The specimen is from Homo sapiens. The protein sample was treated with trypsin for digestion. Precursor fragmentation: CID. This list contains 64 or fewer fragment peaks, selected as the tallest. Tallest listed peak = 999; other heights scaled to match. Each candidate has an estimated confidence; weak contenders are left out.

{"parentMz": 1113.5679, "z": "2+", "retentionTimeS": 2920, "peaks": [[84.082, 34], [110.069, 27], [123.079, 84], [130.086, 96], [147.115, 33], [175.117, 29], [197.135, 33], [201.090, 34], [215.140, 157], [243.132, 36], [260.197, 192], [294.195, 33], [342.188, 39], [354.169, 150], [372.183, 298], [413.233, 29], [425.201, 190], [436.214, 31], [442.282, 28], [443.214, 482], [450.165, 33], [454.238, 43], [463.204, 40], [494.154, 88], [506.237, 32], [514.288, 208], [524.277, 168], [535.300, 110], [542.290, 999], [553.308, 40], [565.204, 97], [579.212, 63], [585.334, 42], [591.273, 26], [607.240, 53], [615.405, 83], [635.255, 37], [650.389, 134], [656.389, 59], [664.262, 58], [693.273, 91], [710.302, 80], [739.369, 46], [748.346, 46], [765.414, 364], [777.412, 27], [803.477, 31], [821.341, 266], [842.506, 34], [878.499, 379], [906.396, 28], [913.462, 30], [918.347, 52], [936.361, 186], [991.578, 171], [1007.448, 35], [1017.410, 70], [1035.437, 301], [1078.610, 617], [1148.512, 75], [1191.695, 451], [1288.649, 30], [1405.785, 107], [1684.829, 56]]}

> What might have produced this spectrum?
1. ELEAVC(triox)QDVLSLLDNYLIK (confidence 0.90)

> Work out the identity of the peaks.
y1 +K (147.115), y2 +I (260.197), y5 +NYL (650.389), y6 +D (765.414), y7 +L (878.499), y8 +L (991.578), y9 +S (1078.610), y10 +L (1191.695), y12 +DV (1405.785), y14 +C(triox)Q (1684.829), b2 +EL (243.132), b3 +E (372.183), b4 +A (443.214), b5 +V (542.290), b6 +C(triox) (693.273), b7 +Q (821.341), b8 +D (936.361), b9 +V (1035.437), b10 +L (1148.512), y1-NH3 (130.086), b3-H2O (354.169), b4-H2O (425.201), b5-H2O (524.277), b8-H2O (918.347), b9-H2O (1017.410), a2 (215.140), a5 (514.288), internal AVC(triox)Q (450.165), internal VC(triox)QD (494.154), immonium K-NH3 (84.082)

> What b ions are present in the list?
b2, b3, b4, b5, b6, b7, b8, b9 and b10.